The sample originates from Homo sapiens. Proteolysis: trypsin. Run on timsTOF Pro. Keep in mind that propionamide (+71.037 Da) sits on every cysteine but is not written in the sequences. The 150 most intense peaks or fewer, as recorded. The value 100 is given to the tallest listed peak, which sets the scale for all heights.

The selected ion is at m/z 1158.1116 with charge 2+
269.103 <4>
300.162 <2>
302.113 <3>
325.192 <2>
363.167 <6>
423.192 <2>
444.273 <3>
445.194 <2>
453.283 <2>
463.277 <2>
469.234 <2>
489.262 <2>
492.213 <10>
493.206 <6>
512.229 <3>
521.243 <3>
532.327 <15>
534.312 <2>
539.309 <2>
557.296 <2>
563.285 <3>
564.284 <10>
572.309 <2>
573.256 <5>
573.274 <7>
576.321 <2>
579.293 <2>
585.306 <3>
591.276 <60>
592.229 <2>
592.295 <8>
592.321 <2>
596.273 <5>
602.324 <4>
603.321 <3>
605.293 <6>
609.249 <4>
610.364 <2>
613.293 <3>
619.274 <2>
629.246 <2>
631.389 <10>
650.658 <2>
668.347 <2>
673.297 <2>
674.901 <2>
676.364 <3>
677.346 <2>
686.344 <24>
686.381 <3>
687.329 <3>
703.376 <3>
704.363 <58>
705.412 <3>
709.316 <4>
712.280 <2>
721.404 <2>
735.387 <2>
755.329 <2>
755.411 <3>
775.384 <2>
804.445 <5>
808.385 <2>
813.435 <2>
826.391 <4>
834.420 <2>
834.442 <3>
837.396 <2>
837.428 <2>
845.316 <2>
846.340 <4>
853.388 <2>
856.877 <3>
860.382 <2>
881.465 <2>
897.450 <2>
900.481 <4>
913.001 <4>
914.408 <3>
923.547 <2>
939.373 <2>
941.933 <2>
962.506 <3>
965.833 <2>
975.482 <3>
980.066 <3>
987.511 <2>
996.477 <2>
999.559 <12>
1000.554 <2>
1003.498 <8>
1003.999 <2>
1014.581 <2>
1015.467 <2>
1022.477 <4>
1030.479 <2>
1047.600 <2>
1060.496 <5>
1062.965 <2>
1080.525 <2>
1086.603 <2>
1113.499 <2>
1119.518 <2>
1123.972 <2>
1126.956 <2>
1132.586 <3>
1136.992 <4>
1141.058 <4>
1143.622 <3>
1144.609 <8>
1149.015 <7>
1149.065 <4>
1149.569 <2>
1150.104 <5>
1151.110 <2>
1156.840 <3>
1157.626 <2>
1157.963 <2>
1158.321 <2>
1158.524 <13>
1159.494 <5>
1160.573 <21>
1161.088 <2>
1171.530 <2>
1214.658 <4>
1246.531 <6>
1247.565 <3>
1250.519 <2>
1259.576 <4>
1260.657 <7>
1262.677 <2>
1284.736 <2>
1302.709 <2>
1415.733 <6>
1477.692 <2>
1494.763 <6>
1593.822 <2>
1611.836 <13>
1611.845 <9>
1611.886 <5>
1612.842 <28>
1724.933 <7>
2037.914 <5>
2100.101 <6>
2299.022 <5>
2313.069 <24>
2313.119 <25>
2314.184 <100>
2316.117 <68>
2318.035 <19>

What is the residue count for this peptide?
Its length is 22 residues.

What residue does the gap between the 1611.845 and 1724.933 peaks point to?
The separation is 113.088, consistent with leucine or isoleucine (L/I) at residue mass 113.084.

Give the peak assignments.
532.327: y(4), 631.389: y(5) +V, 999.559: y(9), 1086.603: y(10) +S, 1143.622: y(11) +G, 572.309: y(11)++, 1214.658: y(12) +A, 1415.733: y(14) +NS, 1611.845: y(16) +PV, 1724.933: y(17) +I, 2100.101: y(20) +FEV, 363.167: b(3) +NTF, 492.213: b(4) +E, 591.276: b(5) +V, 704.363: b(6) +I, 900.481: b(8) +PV, 1593.822: y(16)-H2O, 573.274: b(5)-H2O, 686.344: b(6)-H2O, 687.329: b(6)-NH3, 1494.763: b(15)-H2O, 563.285: a(5), 676.364: a(6), 1000.554: y(9) isotope

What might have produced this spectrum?
NTFEVIPVNSAGSPVGDVPFIR
Confidence in the match: almost certain, 99%
Could also be: none